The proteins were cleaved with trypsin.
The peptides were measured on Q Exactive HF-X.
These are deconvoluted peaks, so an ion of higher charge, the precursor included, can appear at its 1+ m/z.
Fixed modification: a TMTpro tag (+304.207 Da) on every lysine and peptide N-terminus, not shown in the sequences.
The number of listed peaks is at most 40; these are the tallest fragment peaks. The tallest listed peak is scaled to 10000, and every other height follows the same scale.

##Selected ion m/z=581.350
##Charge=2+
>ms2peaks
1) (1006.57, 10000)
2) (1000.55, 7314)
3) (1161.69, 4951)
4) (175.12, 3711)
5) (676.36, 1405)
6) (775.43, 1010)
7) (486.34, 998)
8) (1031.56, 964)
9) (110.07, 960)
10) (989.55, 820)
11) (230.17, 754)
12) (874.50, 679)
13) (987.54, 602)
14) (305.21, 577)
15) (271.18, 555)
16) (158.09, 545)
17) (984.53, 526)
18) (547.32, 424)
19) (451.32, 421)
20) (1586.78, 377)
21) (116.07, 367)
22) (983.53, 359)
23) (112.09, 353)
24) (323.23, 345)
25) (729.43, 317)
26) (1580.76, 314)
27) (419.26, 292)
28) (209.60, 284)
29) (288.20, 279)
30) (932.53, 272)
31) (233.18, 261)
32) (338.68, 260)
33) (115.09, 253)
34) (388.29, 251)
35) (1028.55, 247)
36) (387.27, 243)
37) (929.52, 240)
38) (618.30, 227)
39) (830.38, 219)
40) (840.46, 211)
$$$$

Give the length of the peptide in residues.
7 residues.

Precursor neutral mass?
It is 1160.685 Da, since (m/z − 1.00728) × 2 gives that value.

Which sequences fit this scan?
NQEVVLR - 99%

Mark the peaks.
112.09 imm R-NH3, 158.09 y1-NH3, 175.12 y1, 271.18 y2-NH3, 288.20 y2, 305.21 cleaved tag, 387.27 y3, 419.26 b1, 486.34 y4, 547.32 b2, 676.36 b3, 775.43 b4, 874.50 b5, 1161.69 precursor

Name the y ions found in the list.
y1, y2, y3 and y4.

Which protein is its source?
Kinesin-like protein KIF21A (KIF21A, Q7Z4S6), residues 818 to 824.

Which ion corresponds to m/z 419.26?
The peak at m/z 419.26 is b1: the first residue (N), charge 1+.

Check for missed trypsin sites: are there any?
None present.